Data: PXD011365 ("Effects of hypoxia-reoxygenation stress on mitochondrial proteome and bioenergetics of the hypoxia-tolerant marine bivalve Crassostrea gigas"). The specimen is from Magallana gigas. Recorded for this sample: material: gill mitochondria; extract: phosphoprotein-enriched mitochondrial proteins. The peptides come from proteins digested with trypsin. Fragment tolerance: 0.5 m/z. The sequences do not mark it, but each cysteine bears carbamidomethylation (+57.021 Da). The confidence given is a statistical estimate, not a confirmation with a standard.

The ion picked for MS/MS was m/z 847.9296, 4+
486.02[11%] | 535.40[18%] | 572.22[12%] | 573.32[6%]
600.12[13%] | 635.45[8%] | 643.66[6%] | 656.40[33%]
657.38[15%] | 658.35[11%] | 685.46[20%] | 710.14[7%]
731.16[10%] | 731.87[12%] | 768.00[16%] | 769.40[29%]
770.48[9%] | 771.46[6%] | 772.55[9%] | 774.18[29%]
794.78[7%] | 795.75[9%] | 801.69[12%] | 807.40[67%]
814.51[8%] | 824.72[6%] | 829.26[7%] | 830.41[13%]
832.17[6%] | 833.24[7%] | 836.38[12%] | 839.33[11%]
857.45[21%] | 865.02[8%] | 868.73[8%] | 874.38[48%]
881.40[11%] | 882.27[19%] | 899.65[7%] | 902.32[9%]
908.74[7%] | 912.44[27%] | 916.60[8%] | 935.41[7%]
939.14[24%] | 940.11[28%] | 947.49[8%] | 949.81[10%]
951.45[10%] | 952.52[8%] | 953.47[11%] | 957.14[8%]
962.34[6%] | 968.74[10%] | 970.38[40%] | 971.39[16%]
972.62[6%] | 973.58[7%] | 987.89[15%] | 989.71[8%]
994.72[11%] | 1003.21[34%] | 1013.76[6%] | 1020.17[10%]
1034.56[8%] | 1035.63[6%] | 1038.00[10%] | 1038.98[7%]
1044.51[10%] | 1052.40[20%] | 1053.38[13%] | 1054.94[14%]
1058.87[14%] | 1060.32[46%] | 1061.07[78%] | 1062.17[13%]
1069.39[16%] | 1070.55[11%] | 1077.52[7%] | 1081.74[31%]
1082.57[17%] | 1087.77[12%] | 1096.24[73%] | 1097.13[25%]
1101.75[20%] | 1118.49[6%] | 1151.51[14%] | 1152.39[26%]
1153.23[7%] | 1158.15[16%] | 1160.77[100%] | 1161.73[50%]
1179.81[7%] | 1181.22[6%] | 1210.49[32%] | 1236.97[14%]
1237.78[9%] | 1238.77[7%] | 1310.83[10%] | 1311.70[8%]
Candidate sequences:
* TNLNEIGDIVEADQDDLDFLKNFLNNPALK, 0.99
Modifications: none
Calculated mass: 3387.6834 Da
Explained intensity: 38%
Bonds covered: 14 of 29
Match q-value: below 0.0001
Peak assignments:
- y6, 656.40
- y7, 769.40
- y8, 916.60
- y12^2+, 710.14
- y15^2+, 881.40
- y16^2+, 939.14
- y17^2+, 1003.21
- y18^2+, 1060.32
- y19^2+, 1096.24
- y20^2+, 1160.77
- y21^2+, 1210.49
- y21^3+, 807.40
- b5, 572.22
- b6, 685.46
- b8, 857.45
- b9, 970.38
- b15^2+, 814.51
- b23^2+, 1310.83
- b9-17, 953.47
- b5 M+1, 573.32
- y6 M+1, 657.38
- y7 M+1, 770.48
- b9 M+1, 971.39